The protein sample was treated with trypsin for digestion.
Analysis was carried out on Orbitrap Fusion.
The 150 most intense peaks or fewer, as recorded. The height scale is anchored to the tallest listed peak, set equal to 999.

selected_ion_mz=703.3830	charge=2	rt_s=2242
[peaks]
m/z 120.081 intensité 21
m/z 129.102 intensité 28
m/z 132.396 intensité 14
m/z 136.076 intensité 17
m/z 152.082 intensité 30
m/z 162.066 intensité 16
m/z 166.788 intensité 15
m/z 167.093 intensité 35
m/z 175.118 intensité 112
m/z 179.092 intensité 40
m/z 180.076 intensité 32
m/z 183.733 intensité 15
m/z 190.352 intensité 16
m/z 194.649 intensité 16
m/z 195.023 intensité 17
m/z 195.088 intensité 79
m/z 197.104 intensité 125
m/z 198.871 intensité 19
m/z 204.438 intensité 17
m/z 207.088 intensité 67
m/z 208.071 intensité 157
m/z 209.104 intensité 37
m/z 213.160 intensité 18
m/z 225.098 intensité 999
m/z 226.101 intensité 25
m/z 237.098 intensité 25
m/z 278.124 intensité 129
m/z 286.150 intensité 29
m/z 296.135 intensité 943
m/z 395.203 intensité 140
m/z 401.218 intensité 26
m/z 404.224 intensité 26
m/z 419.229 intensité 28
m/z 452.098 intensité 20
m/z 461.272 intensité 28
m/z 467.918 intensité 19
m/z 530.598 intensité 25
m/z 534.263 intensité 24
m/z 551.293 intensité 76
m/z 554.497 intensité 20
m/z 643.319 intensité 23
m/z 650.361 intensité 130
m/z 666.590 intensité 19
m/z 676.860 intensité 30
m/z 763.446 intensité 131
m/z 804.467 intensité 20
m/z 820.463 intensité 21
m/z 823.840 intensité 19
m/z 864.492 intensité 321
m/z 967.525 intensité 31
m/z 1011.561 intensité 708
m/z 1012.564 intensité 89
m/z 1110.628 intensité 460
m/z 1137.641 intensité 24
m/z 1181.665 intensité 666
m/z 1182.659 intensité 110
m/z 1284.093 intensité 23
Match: SHAVFTIVFTQR (confidence 99%)
Modified residues: none; Monoisotopic mass: 1404.7514 Da; Precursor mass error: +0.0 ppm; Share of listed intensity explained: 86%; Species: Homo sapiens; Observed mass: 1404.751 Da; Residues the ladder does not order: S1-H2, T10-Q11
Ions assigned:
120.08,imm. F
175.12,y1
197.10,a2
207.09,b2-H2O
209.10,int(HA)
213.16,int(IV)
225.10,b2
226.10,b2 isotope
278.12,b3-H2O
286.15,y2-NH3
296.14,b3
395.20,b4
404.22,y3
419.23,b8-H2O 2+
461.27,int(VFTI)
534.26,y4-NH3
551.29,y4
643.32,b6
650.36,y5
763.45,y6
864.49,y7
1011.56,y8
1012.56,y8 isotope
1110.63,y9
1181.67,y10
1182.66,y10 isotope